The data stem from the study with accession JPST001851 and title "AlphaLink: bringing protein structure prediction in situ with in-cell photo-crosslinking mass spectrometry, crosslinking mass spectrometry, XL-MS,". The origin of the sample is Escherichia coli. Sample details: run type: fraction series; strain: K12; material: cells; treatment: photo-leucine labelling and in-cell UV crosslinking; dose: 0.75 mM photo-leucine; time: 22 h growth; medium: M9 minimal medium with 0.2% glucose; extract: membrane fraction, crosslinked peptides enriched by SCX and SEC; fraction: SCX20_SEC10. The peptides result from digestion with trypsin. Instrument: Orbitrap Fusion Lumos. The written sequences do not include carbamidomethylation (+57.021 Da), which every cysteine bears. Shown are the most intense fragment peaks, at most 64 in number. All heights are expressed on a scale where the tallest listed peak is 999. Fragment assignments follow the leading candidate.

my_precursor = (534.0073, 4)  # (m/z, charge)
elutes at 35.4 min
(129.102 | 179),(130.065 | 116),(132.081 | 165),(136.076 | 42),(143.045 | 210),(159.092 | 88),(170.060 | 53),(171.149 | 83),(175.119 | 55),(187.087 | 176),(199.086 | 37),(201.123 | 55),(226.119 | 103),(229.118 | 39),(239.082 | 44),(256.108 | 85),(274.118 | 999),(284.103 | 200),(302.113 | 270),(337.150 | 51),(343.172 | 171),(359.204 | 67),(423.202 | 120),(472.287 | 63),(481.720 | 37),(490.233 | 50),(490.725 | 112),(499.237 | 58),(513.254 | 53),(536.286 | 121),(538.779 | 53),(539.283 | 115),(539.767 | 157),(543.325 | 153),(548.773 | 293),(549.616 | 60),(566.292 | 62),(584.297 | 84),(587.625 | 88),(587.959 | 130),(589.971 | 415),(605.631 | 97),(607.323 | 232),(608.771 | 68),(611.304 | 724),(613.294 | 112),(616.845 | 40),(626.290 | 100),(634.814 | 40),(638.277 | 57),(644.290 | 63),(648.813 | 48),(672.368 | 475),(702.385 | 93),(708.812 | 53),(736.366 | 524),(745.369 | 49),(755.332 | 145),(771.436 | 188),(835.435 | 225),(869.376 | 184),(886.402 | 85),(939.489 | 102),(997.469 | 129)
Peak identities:
175.119: y1+ +R
423.202: y3+ +TM(+15.99)
536.286: y4+ +I
607.323: y5+ +A
736.366: y6+ +E
835.435: y7+ +V
745.369: y13++
587.625: y15+++ +DR
611.304: y16+++ +A
302.113: b2+ +DW
359.204: y3-CH4SO+
472.287: y4-CH4SO+
543.325: y5-CH4SO+
672.368: y6-CH4SO+
771.436: y7-CH4SO+
284.103: b2-H2O+
755.332: b13-NH3++
274.118: a2+
201.123: internal-VE-CO
229.118: internal-VE
343.172: internal-ADR
159.092: imm W
587.959: y15+++ M+1
ID: DWADRPGEENKVEAITM(+15.99)R
Probability correct: 0.99
Other contenders: none
Precursor mass error: +2.1 ppm
Share of listed intensity explained: 55%
Species: Escherichia coli
Stretches of unproven order: D1-W2, D4-R5, P6-K11, T16-M17